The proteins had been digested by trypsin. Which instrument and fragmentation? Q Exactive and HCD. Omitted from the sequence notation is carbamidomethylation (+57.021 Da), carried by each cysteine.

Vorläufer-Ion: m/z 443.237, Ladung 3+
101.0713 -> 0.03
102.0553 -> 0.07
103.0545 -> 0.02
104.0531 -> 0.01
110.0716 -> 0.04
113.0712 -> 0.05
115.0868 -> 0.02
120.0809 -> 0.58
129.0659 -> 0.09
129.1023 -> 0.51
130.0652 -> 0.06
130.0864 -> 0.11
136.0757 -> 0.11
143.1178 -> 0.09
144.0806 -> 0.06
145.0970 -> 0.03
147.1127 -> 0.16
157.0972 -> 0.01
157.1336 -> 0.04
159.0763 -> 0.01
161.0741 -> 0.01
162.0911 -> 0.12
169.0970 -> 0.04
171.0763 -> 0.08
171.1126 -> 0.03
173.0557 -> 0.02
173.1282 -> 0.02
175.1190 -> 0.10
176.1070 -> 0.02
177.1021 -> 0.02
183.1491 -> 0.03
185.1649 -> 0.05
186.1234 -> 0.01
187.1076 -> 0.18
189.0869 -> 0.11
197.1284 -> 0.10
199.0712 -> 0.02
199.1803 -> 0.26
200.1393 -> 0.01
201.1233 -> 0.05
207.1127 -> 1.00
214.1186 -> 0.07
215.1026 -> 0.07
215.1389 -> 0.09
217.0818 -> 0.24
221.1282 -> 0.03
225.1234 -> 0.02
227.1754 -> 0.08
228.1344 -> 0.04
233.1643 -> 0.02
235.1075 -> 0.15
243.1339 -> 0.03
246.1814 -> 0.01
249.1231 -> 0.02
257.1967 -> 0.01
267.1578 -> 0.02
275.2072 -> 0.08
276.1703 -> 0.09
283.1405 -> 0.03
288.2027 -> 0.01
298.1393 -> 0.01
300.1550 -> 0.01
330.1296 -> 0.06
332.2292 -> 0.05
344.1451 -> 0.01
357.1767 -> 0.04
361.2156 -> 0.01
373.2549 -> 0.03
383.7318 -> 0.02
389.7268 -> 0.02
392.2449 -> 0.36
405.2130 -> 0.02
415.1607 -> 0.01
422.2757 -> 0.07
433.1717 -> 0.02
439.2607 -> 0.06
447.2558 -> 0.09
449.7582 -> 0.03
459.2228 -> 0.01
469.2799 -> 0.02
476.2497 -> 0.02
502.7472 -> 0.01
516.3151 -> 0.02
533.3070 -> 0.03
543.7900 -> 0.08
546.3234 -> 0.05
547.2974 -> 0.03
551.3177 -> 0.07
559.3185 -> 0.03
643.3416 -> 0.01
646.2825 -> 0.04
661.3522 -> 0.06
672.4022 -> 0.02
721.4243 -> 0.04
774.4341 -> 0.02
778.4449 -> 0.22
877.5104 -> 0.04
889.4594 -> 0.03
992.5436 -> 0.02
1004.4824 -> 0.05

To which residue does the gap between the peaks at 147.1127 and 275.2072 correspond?
The distance between the peaks is 128.0945, which fits the residue mass of lysine (K), 128.0950.

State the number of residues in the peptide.
Residue count: 12.

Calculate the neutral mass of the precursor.
That works out to 1326.689 Da: (m/z − 1.00728) × 3.

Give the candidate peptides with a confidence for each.
SFTDVGGIEFKK
Assignment confidence: 99%

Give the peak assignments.
102.06 imm. E, 120.08 imm. F, 129.10 y1-H2O, 130.09 y1-NH3, 147.11 y1, 207.11 a2, 214.12 int VGG, 228.13 int GGI, 235.11 b2, 257.20 y2-H2O, 267.16 y4-H2O 2+, 275.21 y2, 300.16 int GIE, 357.18 int GGIE, 361.22 y6 2+, 389.73 y7 2+, 405.21 int EFK, 422.28 y3, 433.17 b4-H2O, 439.26 y8 2+, 533.31 y4-H2O, 547.30 y10 2+, 551.32 y4, 646.28 b7-H2O, 721.42 y6, 778.44 y7, 877.51 y8, 992.54 y9

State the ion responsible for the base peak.
It is a2 at m/z 207.1127: the first 2 residues (SF), charge 1+, minus CO.